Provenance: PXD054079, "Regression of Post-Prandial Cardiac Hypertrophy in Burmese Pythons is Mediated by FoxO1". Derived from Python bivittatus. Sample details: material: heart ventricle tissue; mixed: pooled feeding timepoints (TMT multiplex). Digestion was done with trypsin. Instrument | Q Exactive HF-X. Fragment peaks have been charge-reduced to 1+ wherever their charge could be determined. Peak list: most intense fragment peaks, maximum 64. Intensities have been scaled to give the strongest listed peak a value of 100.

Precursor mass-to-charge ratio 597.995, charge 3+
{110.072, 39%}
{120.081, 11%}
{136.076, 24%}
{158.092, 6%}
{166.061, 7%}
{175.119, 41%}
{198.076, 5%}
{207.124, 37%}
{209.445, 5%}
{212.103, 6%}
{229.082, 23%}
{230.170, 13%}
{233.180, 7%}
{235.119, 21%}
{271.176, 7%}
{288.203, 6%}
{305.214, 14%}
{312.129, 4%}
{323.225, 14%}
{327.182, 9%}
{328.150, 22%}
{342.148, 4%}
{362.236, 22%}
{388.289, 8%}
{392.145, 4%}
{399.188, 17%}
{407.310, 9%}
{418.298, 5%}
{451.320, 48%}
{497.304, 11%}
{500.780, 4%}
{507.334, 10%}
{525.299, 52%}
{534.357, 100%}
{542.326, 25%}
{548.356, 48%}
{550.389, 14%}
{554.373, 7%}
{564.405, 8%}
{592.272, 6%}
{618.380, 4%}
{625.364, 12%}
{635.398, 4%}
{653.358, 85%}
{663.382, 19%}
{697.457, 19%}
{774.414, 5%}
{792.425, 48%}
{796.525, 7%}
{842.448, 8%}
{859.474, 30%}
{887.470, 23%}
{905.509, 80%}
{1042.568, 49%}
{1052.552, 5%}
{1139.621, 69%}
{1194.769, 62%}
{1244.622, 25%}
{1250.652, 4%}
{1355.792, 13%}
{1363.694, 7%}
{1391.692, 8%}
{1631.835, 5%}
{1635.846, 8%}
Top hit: [TMTpro]-GYQPHLEDFLLR
Match confidence: 0.99
Mods: a TMTpro tag on the N-terminus; Share of listed intensity explained: 62%; Bond coverage: 11 of 11; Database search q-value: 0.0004; Species: Python bivittatus
Annotation: 175.12 -> y1, 288.20 -> y2, 548.36 -> y4, 663.38 -> y5, 792.43 -> y6, 905.51 -> y7, 1042.57 -> y8, 1139.62 -> y9, 362.24 -> b1, 525.30 -> b2, 653.36 -> b3, 887.47 -> b5, 500.78 -> b6²⁺, 1244.62 -> b8, 1391.69 -> b9, 158.09 -> y1-NH3, 271.18 -> y2-NH3, 774.41 -> y6-H2O, 1250.65 -> y10-NH3, 497.30 -> a2, 625.36 -> a3, 859.47 -> a5, 1363.69 -> a9, 207.12 -> internal PH-CO, 235.12 -> internal PH, 392.15 -> internal EDF, 592.27 -> internal PHLED, 110.07 -> H immonium, 120.08 -> F immonium, 136.08 -> Y immonium, 305.21 -> cleaved tag